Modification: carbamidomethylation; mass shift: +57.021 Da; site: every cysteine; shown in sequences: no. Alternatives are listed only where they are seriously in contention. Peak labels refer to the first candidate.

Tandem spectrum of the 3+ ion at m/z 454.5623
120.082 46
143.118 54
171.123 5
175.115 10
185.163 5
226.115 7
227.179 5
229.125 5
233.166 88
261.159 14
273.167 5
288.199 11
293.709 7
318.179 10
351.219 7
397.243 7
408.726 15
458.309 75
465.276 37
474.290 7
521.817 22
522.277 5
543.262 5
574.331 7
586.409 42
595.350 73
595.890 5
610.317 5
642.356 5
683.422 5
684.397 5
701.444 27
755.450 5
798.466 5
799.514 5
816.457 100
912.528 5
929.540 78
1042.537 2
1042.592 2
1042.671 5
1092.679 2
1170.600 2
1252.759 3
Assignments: [(175.115, "y1"), (288.199, "y2"), (293.709, "y5^2"), (351.219, "y6^2"), (586.409, "y5"), (683.422, "y6-18"), (684.397, "y6-17"), (701.444, "y6")]
Match: (+42.01)-M(+15.99)EENVDVKAIR
Certainty: probable
Modifications: acetylation on the N-terminus and oxidation on M1 | Monoisotopic mass: 1360.6657 Da | Precursor error: -0.4 ppm | Backbone bonds with an ion: 4 of 10 | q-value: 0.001 | Measured neutral mass: 1360.665 Da | Residues the ladder does not order: M1-V5, V7-A9

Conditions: The sample comes from Cyprinus carpio. The study examines how common carp skin mucus proteins change after exposure to the ciliate parasite Ichthyophthirius multifiliis. Fish were exposed by cohabitation with naturally infected gourami, and their skin mucus was sampled at 1 and 9 days post-exposure, alongside non-exposed controls (3 fish per group). Sample details: material: skin mucus; treatment: Ichthyophthirius multifiliis exposure by cohabitation; time: 1 day post-exposure; group: exposed 1 day. Peptides were produced with trypsin as the protease. Instrument for these spectra: TripleTOF 5600.